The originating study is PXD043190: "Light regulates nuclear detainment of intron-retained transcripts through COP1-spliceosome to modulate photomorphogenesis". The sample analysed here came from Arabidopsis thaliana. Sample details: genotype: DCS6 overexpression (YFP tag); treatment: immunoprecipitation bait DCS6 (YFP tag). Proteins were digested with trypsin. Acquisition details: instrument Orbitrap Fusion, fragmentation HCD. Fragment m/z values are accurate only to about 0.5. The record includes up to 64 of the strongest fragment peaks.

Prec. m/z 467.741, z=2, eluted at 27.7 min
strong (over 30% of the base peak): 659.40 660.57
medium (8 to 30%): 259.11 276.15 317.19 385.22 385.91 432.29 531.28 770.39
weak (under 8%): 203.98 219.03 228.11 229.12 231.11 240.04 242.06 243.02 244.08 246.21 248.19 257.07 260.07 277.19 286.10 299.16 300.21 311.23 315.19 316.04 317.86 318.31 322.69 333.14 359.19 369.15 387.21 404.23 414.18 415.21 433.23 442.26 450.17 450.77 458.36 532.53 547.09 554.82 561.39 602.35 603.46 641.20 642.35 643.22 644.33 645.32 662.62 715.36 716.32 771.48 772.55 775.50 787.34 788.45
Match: M[Oxidation]AGRNIEK (0.95)
Modified residues: oxidation on M1
Elemental formula: C37H67N13O13S
Monoisotopic mass: 933.4702 Da
Cleavages seen: 4 of 7
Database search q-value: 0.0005
Neutral mass: 933.467 Da
Peak labels: 659.40 y5; 660.57 y5 iso1; 770.39 b7-18; 432.29 b4; 276.15 b3 or y2; 259.11 y2-17 or b3-17; 385.22 y7-18^2; 788.45 b7; 219.03 b2; 248.19 a3; 433.23 b4 iso1